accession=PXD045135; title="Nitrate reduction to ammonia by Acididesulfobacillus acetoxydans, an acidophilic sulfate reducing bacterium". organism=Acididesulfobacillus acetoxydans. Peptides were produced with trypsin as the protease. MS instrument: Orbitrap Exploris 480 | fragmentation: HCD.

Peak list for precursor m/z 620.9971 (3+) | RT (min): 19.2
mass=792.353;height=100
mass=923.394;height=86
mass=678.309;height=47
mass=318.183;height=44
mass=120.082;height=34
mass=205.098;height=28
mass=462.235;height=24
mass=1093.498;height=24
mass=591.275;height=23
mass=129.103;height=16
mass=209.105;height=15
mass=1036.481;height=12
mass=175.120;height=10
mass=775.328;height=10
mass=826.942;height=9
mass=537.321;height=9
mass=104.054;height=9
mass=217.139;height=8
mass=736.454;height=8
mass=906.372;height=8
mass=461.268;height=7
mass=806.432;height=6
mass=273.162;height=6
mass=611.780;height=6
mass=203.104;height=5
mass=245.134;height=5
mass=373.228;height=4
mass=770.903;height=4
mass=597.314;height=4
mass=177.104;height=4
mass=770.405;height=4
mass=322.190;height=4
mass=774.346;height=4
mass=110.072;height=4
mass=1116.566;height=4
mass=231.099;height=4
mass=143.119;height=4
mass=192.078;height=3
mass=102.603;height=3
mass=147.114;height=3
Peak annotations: 147.114 [y1], 537.321 [y5], 461.268 [y8 2+], 770.405 [y14 2+], 826.942 [y15 2+], 209.105 [b2], 322.190 [b3], 129.103 [y1-H2O], 110.072 [imm. H], 120.082 [imm. F], 770.903 [y14 2+ isotope]
Plausible peptides:
1. AHLEVFAGDIRDPHGVK: strong, 90%
Modified residues: none
Formula: C83H129N25O24
Theoretical neutral mass: 1859.9642 Da
Error: +2.8 ppm
Intensity explained: 18%
Cleavages seen: 5 of 16
Neutral mass: 1859.969 Da
Order taken from the database: A1-H2, E4-D9, I10-D12, P13-V16
Another precursor seems to contribute: FGLMNSEGTER, charge 2, m/z 620.79; its peaks: 175.120 [y1], 205.098 [b2], 318.183 [b3], 462.235 [y4], 591.275 [y5], 678.309 [y6], 792.353 [y7], 923.394 [y8], 1036.481 [y9], 1093.498 [y10]